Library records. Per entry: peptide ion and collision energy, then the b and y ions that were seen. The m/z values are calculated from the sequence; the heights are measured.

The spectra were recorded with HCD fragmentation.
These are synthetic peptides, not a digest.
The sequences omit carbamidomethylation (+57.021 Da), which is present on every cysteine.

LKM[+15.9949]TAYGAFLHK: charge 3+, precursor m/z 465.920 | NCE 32
147.11:44% y1+
242.19:12% b2+
245.64:3% b4++
272.67:21% y4++
281.16:9% b5++
284.17:69% y2+
308.18:15% y5++
336.70:25% y6++
391.20:6% b7++
397.26:29% y3+
418.23:24% y7++
490.27:6% b4+
544.32:49% y4+
561.31:34% b5+
577.79:12% y10++
615.36:28% y5+
625.32:5% b11++
641.83:16% y11++
672.38:100% y6+
781.39:9% b7+
835.45:38% y7+
906.48:11% y8+

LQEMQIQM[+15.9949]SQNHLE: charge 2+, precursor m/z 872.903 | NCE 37
148.06:1% y1+
242.15:100% b2+
261.14:1% y2+
371.19:60% b3+
398.20:26% y3+
502.23:14% b4+
512.25:16% y4+
622.29:2% y10++
630.29:7% b5+
640.30:5% y5+
727.34:26% y6+
874.37:13% y7+
1002.43:7% y8+
1115.52:11% y9+
1243.57:4% y10+
1374.61:2% y11+

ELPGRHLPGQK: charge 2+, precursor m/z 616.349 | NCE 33
147.11:9% y1+
243.13:6% b2+
275.17:3% y2+
332.19:6% y3+
402.23:1% b7++
429.25:59% y4+
479.27:2% b9++
495.29:100% y9++
542.33:4% y5+
543.30:9% b10++
551.83:14% y10++
553.31:4% b5+
679.39:2% y6+
690.37:6% b6+
803.45:34% b7+
892.51:5% y8+
957.53:3% b9+
989.56:38% y9+
1085.59:4% b10+

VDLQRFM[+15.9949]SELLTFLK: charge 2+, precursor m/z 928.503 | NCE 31
147.11:89% y1+
260.20:56% y2+
407.27:47% y3+
508.31:37% y4+
561.77:25% b9++
618.31:31% b10++
725.37:36% b12++
821.46:100% y13++
855.45:10% b14++
1122.52:9% b9+
1235.61:32% b10+
1348.69:30% b11+
1449.74:30% b12+
1596.81:11% b13+
1709.89:26% b14+